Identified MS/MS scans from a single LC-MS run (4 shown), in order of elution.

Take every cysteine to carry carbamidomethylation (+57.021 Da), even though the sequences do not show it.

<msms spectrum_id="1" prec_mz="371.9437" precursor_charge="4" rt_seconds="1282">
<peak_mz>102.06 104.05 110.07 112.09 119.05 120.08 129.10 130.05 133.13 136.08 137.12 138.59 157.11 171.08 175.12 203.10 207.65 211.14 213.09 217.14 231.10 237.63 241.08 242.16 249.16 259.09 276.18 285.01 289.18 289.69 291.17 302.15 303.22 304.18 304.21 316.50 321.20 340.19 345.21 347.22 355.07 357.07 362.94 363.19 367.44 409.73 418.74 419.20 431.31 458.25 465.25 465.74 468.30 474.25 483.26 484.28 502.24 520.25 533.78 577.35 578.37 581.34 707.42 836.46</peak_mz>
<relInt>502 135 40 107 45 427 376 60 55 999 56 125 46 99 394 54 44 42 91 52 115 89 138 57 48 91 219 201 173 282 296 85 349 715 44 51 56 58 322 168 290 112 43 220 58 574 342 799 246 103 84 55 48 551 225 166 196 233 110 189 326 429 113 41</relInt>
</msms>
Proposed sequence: RFDTEEEFKKR (prob. 99%)
PTMs: none
Precursor mass error: +2.5 ppm
Fragment matches:
102.06 → imm(E)
112.09 → imm(R-NH3)
120.08 → imm(F)
157.11 → y1-H2O
175.12 → y1
203.10 → internal TE-CO
207.65 → y3-NH3++
213.09 → internal TE-H2O
231.10 → internal TE
241.08 → internal EE-H2O
259.09 → internal EE
276.18 → a2
289.69 → y4++
303.22 → y2
304.18 → b2
345.21 → y5-H2O++
367.44 → parent-H2O++++
409.73 → y6-H2O++
418.74 → y6++
419.20 → b3
431.31 → y3
474.25 → y7-H2O++
483.26 → y7++
502.24 → b4-H2O
520.25 → b4
533.78 → y8++
578.37 → y4
707.42 → y5
836.46 → y6

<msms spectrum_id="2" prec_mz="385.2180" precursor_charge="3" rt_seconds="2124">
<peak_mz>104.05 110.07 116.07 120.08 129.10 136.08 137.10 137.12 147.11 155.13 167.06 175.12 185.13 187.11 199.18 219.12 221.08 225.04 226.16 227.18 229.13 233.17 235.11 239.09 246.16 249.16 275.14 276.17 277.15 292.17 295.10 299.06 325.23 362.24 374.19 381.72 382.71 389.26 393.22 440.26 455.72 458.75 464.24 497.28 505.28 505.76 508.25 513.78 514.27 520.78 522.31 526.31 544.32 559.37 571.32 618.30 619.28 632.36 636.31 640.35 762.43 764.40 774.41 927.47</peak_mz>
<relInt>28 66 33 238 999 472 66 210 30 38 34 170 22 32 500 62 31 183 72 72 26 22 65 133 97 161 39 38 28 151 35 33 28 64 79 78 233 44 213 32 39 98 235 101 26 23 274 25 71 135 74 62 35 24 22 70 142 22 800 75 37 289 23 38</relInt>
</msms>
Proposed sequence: LLYKQDFAR (prob. 99%)
PTMs: none
Precursor mass error: +2.6 ppm
Fragment matches:
120.08 → imm(F)
136.08 → imm(Y)
175.12 → y1
199.18 → a2
227.18 → b2
229.13 → y2-NH3
246.16 → y2
249.16 → internal LY-CO
277.15 → internal LY
292.17 → internal YK
362.24 → a3
374.19 → y6-NH3++
382.71 → y6++
393.22 → y3
455.72 → y7-NH3++
464.24 → y7++
508.25 → y4
520.78 → y8++
618.30 → y5-H2O
619.28 → y5-NH3
636.31 → y5
764.40 → y6
927.47 → y7

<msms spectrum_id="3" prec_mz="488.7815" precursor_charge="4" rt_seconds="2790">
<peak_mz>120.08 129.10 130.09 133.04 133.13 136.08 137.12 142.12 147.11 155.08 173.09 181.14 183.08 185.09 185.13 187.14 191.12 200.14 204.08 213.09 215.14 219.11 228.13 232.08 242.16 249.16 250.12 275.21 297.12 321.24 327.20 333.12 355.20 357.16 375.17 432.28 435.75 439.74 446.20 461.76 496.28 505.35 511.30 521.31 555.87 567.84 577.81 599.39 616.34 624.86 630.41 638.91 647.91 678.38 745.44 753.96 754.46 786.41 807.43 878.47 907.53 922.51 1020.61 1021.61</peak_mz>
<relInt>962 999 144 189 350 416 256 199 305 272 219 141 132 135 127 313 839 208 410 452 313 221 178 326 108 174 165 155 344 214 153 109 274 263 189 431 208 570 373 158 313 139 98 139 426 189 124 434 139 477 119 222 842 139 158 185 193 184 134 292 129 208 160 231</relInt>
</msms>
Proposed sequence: LTCAPDPSTVRPVAVLKK (prob. 99%)
PTMs: only the fixed ones
Precursor mass error: +2.3 ppm
Fragment matches:
129.10 → y1-H2O
130.09 → y1-NH3
133.04 → imm(C(cam))
147.11 → y1
187.14 → a2
215.14 → b2
275.21 → y2
333.12 → internal TCA
357.16 → b3-H2O
375.17 → b3
432.28 → y12+++
446.20 → b4
505.35 → y9++
555.87 → y10++
599.39 → y11++
638.91 → y12-H2O++
647.91 → y12++
745.44 → y14-NH3++
753.96 → y14++
754.46 → y14++ M+1

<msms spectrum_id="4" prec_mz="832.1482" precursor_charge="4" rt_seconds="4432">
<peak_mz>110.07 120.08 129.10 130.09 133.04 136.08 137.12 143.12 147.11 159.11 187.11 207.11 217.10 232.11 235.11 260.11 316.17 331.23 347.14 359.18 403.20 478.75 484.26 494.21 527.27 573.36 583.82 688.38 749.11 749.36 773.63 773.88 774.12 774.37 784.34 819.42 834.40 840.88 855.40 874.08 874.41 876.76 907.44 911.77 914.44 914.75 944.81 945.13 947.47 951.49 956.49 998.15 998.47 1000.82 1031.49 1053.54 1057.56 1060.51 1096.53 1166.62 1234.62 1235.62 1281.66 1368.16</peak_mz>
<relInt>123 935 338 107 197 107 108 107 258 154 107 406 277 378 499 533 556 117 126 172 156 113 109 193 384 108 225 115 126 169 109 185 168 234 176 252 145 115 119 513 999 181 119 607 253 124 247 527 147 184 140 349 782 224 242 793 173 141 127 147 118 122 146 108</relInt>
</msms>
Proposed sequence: FSVCVLGDQQHCDEAKAVDIPHMDIEALK (prob. 99%)
PTMs: only the fixed ones
Precursor mass error: +1.8 ppm
Fragment matches:
110.07 → imm(H)
120.08 → imm(F)
129.10 → y1-H2O
130.09 → y1-NH3
133.04 → imm(C(cam))
147.11 → y1
159.11 → internal SV-CO
187.11 → internal SV
207.11 → a2
217.10 → b2-H2O
232.11 → internal VC-CO
235.11 → b2
260.11 → internal VC
316.17 → b3-H2O
331.23 → y3
347.14 → internal SVC
359.18 → internal VCV
478.75 → y8++
494.21 → b4
527.27 → y9++
573.36 → y5
583.82 → y10++
688.38 → y6
773.63 → y27++++
773.88 → y27++++ M+1
774.12 → y27++++ M+2
774.37 → y27++++ M+3
819.42 → y7
874.08 → y23+++
874.41 → y23+++ M+1
911.77 → y24+++
944.81 → y25+++
956.49 → y8
998.15 → y26+++
998.47 → y26+++ M+1
1053.54 → y9
1060.51 → b28+++
1096.53 → y19++
1166.62 → y10
1281.66 → y11

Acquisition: The specimen is from Homo sapiens. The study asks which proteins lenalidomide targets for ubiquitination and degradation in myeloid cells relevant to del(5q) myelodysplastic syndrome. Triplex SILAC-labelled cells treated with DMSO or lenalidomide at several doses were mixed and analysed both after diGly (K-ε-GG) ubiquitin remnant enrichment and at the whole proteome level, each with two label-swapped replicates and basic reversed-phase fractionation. Sample details: extract: whole proteome; method: triplex SILAC (light/medium/heavy), basic reversed-phase fractionation, Q Exactive; silac mix: light DMSO, medium lenalidomide 1 uM, heavy lenalidomide 10 uM; fraction: 11. The peptides come from proteins digested with trypsin. The technique used to fragment the peptides was HCD.